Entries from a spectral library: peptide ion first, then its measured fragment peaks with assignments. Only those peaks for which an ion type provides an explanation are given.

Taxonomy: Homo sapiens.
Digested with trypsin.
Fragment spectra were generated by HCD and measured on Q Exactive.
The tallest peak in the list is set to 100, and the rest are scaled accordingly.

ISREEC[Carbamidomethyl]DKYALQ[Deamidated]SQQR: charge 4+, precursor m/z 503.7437
* 101.071 12 Imm-Q
* 102.055 35 Imm-E
* 133.043 11 Imm-C(cam)
* 136.076 35 Imm-Y
* 173.128 11 a2
* 175.119 44 y1
* 201.123 12 b2
* 235.107 7 internal-YA
* 286.151 14 y2-NH3
* 303.177 36 y2
* 414.209 20 y3-NH3
* 431.235 30 y3
* 501.240 16 y4-NH3
* 509.737 8 b8++
* 518.268 100 y4
* 582.260 29 b9-H2O++
* 591.266 18 b9++
* 615.313 11 b5
* 626.784 63 b10++
* 629.300 31 y5-H2O
* 633.625 16 y15+++
* 647.310 43 y5
* 683.326 13 b11++
* 760.398 11 y6
* 775.339 7 b6
* 813.420 7 y7-H2O
* 831.431 13 y7
* 890.366 29 b7
* 1018.462 12 b8
Reliability: secure

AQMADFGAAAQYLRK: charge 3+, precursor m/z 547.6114
* 101.071 7 Imm-Q
* 104.053 20 Imm-M
* 120.081 37 Imm-F
* 129.102 27 y1-H2O
* 136.075 14 Imm-Y
* 147.112 6 y1
* 172.107 7 a2
* 175.090 19 internal-MA-CO
* 183.076 63 b2-NH3
* 187.071 6 internal-AD
* 200.103 96 b2
* 203.085 16 internal-MA
* 205.097 9 internal-FG
* 214.118 16 internal-AAA
* 235.107 17 internal-DF-CO
* 263.102 6 internal-DF
* 276.134 9 internal-FGA
* 303.213 12 y2
* 314.116 7 b3-NH3
* 318.111 40 internal-MAD
* 320.124 14 internal-DFG
* 331.143 9 b3
* 389.732 7 y6++
* 391.160 14 internal-ADFG
* 416.297 13 y3
* 425.250 10 y7++
* 460.768 8 y8++
* 489.279 23 y9++
* 562.812 37 y10++
* 579.361 28 y4
* 620.326 20 y11++
* 655.844 25 y12++
* 690.391 6 y5-NH3
* 707.417 42 y5
* 761.428 6 y6-NH3
* 776.881 7 y14-NH3++
* 778.454 67 y6
* 832.465 6 y7-NH3
* 849.493 78 y7
* 920.528 35 y8
* 960.523 7 y9-NH3
* 977.549 100 y9
* 1124.617 27 y10
* 1239.644 22 y11
* 1310.682 7 y12
Reliability: secure